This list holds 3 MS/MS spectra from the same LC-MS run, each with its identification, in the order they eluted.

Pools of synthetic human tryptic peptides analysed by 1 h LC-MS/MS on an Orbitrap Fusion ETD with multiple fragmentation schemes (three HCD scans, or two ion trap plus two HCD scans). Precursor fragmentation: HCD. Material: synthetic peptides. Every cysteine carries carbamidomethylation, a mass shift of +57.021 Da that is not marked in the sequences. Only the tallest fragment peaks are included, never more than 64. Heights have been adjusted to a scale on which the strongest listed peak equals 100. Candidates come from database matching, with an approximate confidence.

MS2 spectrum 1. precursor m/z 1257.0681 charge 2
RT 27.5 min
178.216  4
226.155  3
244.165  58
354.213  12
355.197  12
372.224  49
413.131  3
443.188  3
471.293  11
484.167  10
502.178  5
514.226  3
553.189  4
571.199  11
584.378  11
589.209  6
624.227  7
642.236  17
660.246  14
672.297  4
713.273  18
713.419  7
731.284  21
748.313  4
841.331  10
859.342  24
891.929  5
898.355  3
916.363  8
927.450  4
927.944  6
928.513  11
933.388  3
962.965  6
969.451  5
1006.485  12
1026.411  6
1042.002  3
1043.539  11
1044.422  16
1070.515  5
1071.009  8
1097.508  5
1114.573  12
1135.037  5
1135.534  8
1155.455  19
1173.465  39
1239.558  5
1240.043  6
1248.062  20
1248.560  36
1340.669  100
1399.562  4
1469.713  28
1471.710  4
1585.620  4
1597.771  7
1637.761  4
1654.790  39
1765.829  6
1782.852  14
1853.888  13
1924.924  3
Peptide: EDEGASAAQGQEPEADSQELVQPK
P(correct): 0.99
Labelled peaks: y12 (1340.67) | y2 (244.17) | y3 (372.22) | y15 (1654.79) | b12 (1173.47) | precursor-NH3++ (1248.56) | y13 (1469.71) | b9 (859.34) | b8 (731.28) | precursor-H2O++ (1248.06) | b12-H2O (1155.46) | b8-H2O (713.27) | b7-H2O (642.24) | b11 (1044.42) | b7 (660.25) | y16 (1782.85) | y17 (1853.89) | y10 (1114.57) | y3-NH3 (355.20) | y19++ (1006.49) | y3-H2O (354.21) | b6-H2O (571.20) | y4 (471.29) | y9 (1043.54) | y8 (928.51) | y5 (584.38) | b5-H2O (484.17) | b9-H2O (841.33) | y22++ isotope (1135.53) | b10 (916.36) | y21++ isotope (1071.01) | y14 (1597.77) | y6 (713.42) | y17++ isotope (927.94) | y18++ (962.97) | b11-H2O (1026.41) | b6 (589.21) | y16-NH3 (1765.83) | y21++ (1070.52) | y22++ (1135.04) | b5 (502.18) | y16++ (891.93) | b14 (1399.56) | y17++ (927.45) | b16 (1585.62) | y15-NH3 (1637.76) | b10-H2O (898.36) | y2-H2O (226.16) | y20++ (1042.00) | y18 (1924.92) | b4-H2O (413.13) | internal-QGQE (443.19)

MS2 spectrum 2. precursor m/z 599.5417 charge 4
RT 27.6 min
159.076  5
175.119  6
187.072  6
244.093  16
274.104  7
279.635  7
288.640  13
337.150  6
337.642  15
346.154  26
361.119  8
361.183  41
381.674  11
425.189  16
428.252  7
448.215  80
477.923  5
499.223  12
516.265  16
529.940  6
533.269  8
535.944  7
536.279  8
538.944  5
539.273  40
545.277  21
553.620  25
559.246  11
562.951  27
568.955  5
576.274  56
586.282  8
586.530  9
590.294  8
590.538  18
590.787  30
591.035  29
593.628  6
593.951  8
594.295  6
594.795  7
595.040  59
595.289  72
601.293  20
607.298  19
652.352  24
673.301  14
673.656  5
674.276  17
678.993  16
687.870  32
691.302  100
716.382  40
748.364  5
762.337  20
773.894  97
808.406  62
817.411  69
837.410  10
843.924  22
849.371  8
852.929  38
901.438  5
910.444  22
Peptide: VGLLNHRPVAMDAGDSADQSGER
P(correct): 0.90
Labelled peaks: y6 (691.30) | b15++ (773.89) | y4 (448.22) | precursor-NH3++++ (595.29) | b16++ (817.41) | b16-H2O++ (808.41) | precursor-H2O++++ (595.04) | y5 (576.27) | y3 (361.18) | b14++ (716.38) | b17++ (852.93) | b13++ (687.87) | y6++ (346.15) | b12++ (652.35) | b17-H2O++ (843.92) | b18++ (910.44) | b16+++ (545.28) | y7 (762.34) | b18+++ (607.30) | y6-NH3 (674.28) | internal-DQ (244.09) | b15+++ (516.27) | y8++ (425.19) | b20+++ (678.99) | y6-NH3++ (337.64) | y5++ (288.64) | y7++ (381.67) | y5-NH3 (559.25) | y8 (849.37) | internal-DSA (274.10) | y5-H2O++ (279.64) | y6-H2O++ (337.15) | internal-DA (187.07) | y1 (175.12) | internal-SA (159.08) | b18-H2O++ (901.44) | b17+++ (568.96) | b14+++ (477.92)

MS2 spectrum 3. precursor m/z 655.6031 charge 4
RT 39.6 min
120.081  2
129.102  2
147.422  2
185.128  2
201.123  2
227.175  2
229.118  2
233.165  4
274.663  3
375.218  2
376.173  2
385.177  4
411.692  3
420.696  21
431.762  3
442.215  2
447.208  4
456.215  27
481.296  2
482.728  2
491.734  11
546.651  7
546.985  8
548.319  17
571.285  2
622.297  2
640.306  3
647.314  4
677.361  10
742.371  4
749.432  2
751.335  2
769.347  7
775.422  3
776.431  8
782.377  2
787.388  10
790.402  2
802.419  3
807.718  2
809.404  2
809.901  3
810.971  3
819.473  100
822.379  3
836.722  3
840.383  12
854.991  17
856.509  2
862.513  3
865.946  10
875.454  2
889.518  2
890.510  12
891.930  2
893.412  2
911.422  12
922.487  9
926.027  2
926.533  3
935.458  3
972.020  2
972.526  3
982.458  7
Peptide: EGRPEAEAAAPSRPPTLLVEPYLR
P(correct): 0.90
Labelled peaks: y14++ (819.47) | b9++ (456.22) | b8++ (420.70) | y15++ (854.99) | y4 (548.32) | b9 (911.42) | b8 (840.38) | y16++ (890.51) | b10++ (491.73) | b17++ (865.95) | y5 (677.36) | b18++ (922.49) | y6 (776.43) | y14+++ isotope (546.99) | b10 (982.46) | y14+++ (546.65) | b7 (769.35) | b7++ (385.18) | b9-H2O++ (447.21) | b8-H2O++ (411.69) | y17++ isotope (926.53) | y4++ (274.66) | b16++ isotope (809.90) | b8-H2O (822.38) | b6 (640.31) | b19++ isotope (972.53) | y17++ (926.03) | b16++ (809.40) | b9-H2O (893.41) | b10-H2O++ (482.73) | b19++ (972.02) | b7-H2O++ (376.17) | internal-VE (229.12) | y7 (889.52) | internal-LL (227.18) | b6-H2O (622.30) | b7-H2O (751.34) | internal-VE-CO (201.12)